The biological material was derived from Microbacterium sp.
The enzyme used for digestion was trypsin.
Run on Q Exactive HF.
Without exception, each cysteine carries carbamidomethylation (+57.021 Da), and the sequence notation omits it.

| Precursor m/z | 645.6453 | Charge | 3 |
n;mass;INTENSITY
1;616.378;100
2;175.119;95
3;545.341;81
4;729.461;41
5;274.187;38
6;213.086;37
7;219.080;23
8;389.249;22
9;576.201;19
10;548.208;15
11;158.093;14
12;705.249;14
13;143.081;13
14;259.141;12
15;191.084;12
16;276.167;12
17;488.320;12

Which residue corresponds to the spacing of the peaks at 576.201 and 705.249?
Observed 129.048, residue mass 129.043, matched to glutamate (E).

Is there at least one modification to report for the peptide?
Yes. To be listed: cyclisation to pyroglutamate on the N-terminus.

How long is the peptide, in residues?
It has 17 residues.

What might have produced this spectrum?
(-17.03)-QDPDHETRDELAGVITR
Posterior probability: 99%

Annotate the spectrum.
{"y1-NH3": 158.093, "y1": 175.119, "int. DP": 213.086, "y2-NH3": 259.141, "y2": 276.167, "y3": 389.249, "y4": 488.320, "y5": 545.341, "a5": 548.208, "b5": 576.201, "y6": 616.378, "b6": 705.249, "y7": 729.461}

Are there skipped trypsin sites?
1; cleavage was missed after R8.

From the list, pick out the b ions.
b5 and b6.

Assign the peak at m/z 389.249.
m/z 389.249 = y3; the last 3 residues (ITR), charge 1+.